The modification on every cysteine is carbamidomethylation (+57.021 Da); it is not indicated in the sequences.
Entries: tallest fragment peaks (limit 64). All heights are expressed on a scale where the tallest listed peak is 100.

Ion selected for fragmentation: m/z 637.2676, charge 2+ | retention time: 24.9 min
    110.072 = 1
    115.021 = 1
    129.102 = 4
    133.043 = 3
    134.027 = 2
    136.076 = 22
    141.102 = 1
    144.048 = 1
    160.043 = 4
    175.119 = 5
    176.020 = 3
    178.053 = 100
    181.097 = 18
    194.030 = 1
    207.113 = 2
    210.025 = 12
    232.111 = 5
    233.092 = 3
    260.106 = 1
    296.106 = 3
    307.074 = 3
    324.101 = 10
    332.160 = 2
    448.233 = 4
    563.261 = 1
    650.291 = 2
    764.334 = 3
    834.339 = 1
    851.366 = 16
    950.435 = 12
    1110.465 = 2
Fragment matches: 175.119 (y1 +R), 448.233 (y3 +CL), 563.261 (y4 +D), 650.291 (y5 +S), 764.334 (y6 +N), 851.366 (y7 +S), 950.435 (y8 +V), 1110.465 (y9 +C), 324.101 (b2 +YC), 834.339 (y7-NH3), 296.106 (a2), 133.043 (imm. C(cam)), 136.076 (imm. Y)
Putative peptide: YCVSNSDCLR (99%)
Modified residues: only the fixed ones
Molecular formula: C50H80N16O19S2
Share of listed intensity explained: 34%
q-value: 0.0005
Neutral mass: 1272.521 Da
Residues the ladder does not order: C8-L9

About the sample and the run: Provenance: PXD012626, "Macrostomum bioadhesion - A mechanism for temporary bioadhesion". Sample from Macrostomum lignano. Conditions of this sample: strain: DV1; material: adhesive footprints. Protein digestion was performed with trypsin. The measurements used Q Exactive as the mass spectrometer and HCD for fragmentation.